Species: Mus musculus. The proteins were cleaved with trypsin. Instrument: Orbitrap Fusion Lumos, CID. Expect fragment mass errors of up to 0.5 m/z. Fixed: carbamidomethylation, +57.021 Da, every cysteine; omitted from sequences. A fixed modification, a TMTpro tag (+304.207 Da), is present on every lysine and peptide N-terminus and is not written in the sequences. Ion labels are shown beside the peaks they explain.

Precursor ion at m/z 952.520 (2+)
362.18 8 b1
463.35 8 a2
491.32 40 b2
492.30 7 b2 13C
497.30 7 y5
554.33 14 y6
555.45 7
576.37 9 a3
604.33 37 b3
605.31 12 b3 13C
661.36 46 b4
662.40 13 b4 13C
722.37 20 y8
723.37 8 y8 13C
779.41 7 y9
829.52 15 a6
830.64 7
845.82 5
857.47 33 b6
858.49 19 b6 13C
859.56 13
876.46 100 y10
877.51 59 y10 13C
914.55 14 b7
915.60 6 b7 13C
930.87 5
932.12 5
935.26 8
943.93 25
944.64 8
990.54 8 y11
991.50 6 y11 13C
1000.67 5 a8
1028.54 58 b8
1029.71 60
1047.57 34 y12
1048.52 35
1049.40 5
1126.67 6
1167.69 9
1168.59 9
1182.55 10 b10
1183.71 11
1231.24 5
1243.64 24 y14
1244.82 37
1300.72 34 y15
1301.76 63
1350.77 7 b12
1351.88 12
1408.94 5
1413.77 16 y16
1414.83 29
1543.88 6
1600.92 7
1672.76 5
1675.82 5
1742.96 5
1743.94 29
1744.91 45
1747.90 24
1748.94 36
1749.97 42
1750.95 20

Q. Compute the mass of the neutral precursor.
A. 1903.025 Da = 2 × (m/z − 1.00728).

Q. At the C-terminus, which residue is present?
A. That is arginine (R).

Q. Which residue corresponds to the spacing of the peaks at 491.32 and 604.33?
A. Gap 113.01: leucine or isoleucine (L/I), residue mass 113.08.

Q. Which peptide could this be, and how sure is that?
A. GELGPVGNPGPAGPAGPR
Posterior probability: 0.99

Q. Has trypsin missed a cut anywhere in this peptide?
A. No missed sites.

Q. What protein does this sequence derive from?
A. Collagen alpha-2(I) chain (Col1a2, Q01149), residues 271 to 288.

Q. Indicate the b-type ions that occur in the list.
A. b1, b2, b3, b4, b6, b7, b8, b10 and b12.